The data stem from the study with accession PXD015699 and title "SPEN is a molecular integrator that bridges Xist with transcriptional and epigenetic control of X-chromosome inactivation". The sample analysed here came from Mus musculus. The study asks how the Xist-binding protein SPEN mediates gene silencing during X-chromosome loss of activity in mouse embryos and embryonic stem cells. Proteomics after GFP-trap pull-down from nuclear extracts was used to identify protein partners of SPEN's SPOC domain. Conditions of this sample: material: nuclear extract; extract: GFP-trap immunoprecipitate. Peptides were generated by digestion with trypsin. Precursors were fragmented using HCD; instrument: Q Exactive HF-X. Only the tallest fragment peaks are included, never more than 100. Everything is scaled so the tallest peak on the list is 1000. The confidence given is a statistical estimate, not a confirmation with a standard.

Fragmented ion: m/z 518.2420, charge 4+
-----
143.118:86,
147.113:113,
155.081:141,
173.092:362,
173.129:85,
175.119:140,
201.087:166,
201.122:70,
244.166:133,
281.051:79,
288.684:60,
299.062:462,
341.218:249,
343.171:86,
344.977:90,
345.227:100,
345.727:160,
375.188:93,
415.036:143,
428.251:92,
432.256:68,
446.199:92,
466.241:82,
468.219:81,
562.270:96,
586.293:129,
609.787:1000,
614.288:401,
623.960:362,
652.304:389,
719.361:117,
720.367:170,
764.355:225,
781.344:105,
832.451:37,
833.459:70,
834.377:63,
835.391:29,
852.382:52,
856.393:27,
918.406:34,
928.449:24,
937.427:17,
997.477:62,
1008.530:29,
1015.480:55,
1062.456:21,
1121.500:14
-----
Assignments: y1 +R (175.12), y6(2+) (375.19), y8(2+) +AD (468.22), y9 +W (1121.50), y10(2+) +P (609.79), y13(2+) +PPD (764.36), y16(3+) +ADR (623.96), b2 +AE (201.09), b8 (852.38), y8-NH3 (918.41), b8-H2O (834.38), b14-NH3(2+) (781.34), a2 (173.09), internal-ADR (343.17), internal-DRPP (466.24)
Shortlist:
  AEADRPPDPWADRTEMGR 0.90
Mods: none
Calculated mass: 2068.9385 Da
Bonds covered: 7 of 17
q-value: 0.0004
Taxon: Mus musculus
Precursor neutral mass: 2068.939 Da